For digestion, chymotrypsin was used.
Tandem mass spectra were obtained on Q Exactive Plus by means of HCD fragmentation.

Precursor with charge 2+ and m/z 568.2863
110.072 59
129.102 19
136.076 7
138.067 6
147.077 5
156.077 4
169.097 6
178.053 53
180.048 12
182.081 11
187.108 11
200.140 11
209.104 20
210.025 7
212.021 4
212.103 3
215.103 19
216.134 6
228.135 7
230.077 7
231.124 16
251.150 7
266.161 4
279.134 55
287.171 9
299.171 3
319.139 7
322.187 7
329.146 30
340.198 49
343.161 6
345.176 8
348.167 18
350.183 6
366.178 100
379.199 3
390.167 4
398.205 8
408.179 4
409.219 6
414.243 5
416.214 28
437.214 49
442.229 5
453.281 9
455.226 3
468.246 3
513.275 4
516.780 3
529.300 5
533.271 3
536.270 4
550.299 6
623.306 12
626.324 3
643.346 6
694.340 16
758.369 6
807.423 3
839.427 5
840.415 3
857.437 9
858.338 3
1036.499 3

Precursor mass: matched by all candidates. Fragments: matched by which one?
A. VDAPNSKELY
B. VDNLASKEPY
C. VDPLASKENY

VDNLASKEPY (B). Matched fragment ions of the b and y series: 3 for A, 13 for B and 3 for C.

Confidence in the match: 99%
Peak identities:
immonium Y 136.076
y1 182.081
a2 187.108
b2 215.103
y2 279.134
int(ASK) 287.171
int(NLA) 299.171
b3 329.146
int(DNL) 343.161
int(SKE) 345.176
y3-H2O 390.167
y3 408.179
int(ASKE) 416.214
b4 442.229
b5 513.275
y4 536.270
y5 623.306
y6 694.340
y7 807.423
b8-H2O 839.427
b8-NH3 840.415
b8 857.437
y9 1036.499